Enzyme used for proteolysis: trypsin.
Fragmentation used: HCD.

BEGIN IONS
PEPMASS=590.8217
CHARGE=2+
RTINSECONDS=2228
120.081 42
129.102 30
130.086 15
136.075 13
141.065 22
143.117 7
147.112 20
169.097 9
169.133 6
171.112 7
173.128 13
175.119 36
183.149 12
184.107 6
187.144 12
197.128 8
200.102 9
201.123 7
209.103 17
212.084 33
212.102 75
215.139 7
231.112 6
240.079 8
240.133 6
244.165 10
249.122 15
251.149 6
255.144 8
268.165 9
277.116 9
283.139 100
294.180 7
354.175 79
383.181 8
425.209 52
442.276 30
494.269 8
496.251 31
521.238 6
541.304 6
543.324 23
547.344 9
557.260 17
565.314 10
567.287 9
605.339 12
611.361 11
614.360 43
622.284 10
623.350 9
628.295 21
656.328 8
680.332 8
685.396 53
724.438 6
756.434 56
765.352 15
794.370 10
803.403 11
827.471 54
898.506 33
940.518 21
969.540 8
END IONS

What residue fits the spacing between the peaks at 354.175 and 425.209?
The gap equals 71.034 and corresponds to alanine (A), which has a residue mass of 71.037.

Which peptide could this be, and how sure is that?
1. [Carbamyl]-PAAAAAAATPAVR (very high)

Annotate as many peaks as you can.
{"283.139": "b_3", "354.175": "b_4", "212.102": "b_2", "756.434": "y_8", "827.471": "y_9", "685.396": "y_7", "425.209": "b_5", "614.360": "y_6", "175.119": "y_1", "898.506": "y_10", "496.251": "b_6", "442.276": "y_4", "543.324": "y_5", "141.065": "b_1", "268.165": "internal-PAV", "169.097": "internal-PA", "567.287": "b_7", "255.144": "a_3", "969.540": "y_11", "171.112": "internal-AV", "143.117": "internal-AV-28", "184.107": "a_2"}

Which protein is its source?
Polyadenylate-binding protein 1 (PABPC1, P11940), residues 494 to 506.

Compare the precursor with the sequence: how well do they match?
The computed m/z is 590.8253; the error is therefore -6.1 ppm.